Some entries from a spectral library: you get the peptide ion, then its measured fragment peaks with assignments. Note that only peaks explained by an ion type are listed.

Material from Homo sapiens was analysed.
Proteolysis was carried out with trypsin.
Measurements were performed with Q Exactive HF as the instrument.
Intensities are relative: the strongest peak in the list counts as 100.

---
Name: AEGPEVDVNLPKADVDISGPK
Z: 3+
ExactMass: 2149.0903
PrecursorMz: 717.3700
msms:
- [102.0553, 15, "Imm-E"]
- [127.0869, 42, "internal-GP-CO"]
- [129.1024, 18, "y(1)-H2O"]
- [155.0818, 56, "internal-GP"]
- [173.0921, 63, "a(2)"]
- [201.0874, 35, "b(2)"]
- [226.1547, 14, "y(2)-H2O"]
- [227.1026, 20, "internal-PE"]
- [284.1233, 18, "internal-EGP"]
- [326.1712, 10, "internal-PEV"]
- [501.3059, 12, "y(5)"]
- [563.8066, 38, "y(11)²⁺"]
- [631.6651, 11, "y(18)³⁺"]
- [726.9091, 19, "y(14)²⁺"]
- [784.4164, 49, "y(15)²⁺"]
- [833.9504, 39, "y(16)²⁺"]
- [898.4690, 21, "y(17)²⁺"]
- [901.4569, 16, "y(9)"]
- [1126.6100, 100, "y(11)"]
- [1239.7062, 13, "y(12)"]
- [1353.7343, 13, "y(13)"]
Estimated confidence: high